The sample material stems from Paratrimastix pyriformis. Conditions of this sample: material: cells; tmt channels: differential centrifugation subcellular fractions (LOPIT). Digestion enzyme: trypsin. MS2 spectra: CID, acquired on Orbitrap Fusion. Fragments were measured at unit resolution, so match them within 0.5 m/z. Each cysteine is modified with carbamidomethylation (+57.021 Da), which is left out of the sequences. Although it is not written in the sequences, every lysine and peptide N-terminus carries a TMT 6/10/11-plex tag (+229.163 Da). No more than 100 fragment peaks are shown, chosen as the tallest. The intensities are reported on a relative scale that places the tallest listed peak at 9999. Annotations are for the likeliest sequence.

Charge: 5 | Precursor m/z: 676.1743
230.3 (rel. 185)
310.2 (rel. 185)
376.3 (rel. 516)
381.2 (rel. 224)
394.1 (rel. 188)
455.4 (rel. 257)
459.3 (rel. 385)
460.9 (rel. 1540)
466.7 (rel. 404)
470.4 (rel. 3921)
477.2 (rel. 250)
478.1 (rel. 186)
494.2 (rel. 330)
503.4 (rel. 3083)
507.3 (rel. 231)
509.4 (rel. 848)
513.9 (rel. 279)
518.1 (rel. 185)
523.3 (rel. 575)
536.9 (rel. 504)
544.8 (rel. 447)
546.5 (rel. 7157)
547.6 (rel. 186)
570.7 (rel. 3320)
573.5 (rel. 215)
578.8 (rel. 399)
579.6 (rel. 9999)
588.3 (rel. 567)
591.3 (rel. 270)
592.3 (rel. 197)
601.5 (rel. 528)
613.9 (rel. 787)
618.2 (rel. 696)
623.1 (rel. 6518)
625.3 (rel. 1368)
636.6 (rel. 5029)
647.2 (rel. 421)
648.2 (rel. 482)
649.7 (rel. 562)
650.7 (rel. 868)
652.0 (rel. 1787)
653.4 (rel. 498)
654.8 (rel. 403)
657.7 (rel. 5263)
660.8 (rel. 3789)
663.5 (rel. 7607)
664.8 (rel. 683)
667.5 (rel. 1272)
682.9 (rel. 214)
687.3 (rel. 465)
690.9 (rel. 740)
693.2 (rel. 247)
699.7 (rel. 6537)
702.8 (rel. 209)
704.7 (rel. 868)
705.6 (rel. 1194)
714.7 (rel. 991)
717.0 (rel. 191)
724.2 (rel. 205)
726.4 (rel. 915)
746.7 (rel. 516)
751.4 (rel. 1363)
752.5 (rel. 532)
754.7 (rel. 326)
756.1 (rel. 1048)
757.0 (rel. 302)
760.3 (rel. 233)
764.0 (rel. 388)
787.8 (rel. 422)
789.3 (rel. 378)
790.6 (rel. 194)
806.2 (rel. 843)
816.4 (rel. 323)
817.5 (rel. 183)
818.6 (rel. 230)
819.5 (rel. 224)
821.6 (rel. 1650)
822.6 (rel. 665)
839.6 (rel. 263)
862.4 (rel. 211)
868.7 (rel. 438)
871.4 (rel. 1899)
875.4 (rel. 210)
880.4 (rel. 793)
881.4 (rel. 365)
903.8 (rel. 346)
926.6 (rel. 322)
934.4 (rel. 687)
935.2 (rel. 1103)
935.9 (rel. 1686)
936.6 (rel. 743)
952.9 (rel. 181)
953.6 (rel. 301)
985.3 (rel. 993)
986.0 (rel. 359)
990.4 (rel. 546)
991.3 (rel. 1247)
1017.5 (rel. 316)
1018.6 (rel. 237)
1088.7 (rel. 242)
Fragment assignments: y6^2 (509.4) | y2 (523.3) | b7^2 (570.7) | b12^3 (579.6) | b13^3 (623.1) | b8^2 (636.6) | b14^3 (660.8) | y10^2 (699.7) | b9^2 (704.7) | b16^3 (726.4) | y4 (751.4) | y4+i (752.5) | y11^2 (756.1) | y12^2 (821.6) | y13^2 (871.4) | y5 (880.4) | y5+i (881.4) | y14^2 (935.9) | y15^2 (985.3) | y6 (1017.5) | y6+i (1018.6)
Candidate: AEKPAANMHVEVMIPVLAHEVEM[+15.9949]K (confidence 99%)
Mods: oxidation on M23
Chemical formula: C141[13C]12H253N34[15N]3O41S3
Theoretical neutral mass: 3375.8325 Da
Precursor error: +0.8 ppm
Intensity explained: 44%
Cleavages seen: 13 of 23
Protein: Pyruvate, phosphate dikinase (PPDK, A0SNX6)
Protein's organism: Paratrimastix pyriformis